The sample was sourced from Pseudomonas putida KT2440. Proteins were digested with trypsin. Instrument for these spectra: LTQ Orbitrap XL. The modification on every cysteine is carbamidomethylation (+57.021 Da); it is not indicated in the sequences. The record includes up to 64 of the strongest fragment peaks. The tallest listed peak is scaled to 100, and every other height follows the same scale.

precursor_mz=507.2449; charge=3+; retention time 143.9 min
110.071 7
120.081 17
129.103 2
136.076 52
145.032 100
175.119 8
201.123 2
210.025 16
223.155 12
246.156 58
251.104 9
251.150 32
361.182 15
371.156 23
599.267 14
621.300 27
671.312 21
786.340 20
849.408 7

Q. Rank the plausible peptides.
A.
* HLPGTDLDYFDAR | 0.99

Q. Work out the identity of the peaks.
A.
- 175.119: y1
- 246.156: y2
- 361.182: y3
- 671.312: y5
- 786.340: y6
- 251.150: b2
- 621.300: b6
- 849.408: b8
- 223.155: a2
- 371.156: internal PGTD
- 599.267: internal PGTDLD
- 110.071: imm(H)
- 120.081: imm(F)
- 136.076: imm(Y)